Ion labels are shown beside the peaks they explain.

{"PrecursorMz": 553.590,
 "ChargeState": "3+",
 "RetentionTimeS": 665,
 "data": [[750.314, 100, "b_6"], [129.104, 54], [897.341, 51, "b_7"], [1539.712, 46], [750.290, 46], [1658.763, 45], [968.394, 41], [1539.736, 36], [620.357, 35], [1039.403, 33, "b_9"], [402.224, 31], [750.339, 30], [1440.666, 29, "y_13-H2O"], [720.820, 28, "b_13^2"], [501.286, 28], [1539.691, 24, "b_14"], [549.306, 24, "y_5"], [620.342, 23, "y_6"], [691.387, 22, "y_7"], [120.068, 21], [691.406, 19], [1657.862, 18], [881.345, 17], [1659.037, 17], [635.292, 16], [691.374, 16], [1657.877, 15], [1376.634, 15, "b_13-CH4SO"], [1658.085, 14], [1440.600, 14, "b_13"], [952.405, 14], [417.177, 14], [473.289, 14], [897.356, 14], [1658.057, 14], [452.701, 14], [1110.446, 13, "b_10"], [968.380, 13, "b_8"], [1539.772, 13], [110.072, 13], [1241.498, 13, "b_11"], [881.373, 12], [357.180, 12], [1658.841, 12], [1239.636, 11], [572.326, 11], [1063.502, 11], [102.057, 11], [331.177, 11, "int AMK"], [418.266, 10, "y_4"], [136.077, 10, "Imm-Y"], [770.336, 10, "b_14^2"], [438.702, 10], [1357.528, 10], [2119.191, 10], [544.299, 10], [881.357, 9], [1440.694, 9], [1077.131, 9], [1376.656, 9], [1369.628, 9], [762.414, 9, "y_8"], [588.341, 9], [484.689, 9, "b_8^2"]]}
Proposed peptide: AERYDDM[Oxidation]AAAMKAVT
Chance of being right: 99%
Not ruled out: none in contention
PTMs: oxidation on M7; Formula: C68H111N19O25S2; Calculated monoisotopic mass: 1657.7440 Da; Backbone bonds with an ion: 8 of 14; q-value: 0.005; Protein's organism: Homo sapiens; Measured neutral mass: 1657.748 Da

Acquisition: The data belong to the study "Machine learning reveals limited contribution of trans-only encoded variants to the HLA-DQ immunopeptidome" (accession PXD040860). Sample origin: Homo sapiens. Protease: none. Analysis was carried out on TripleTOF 5600.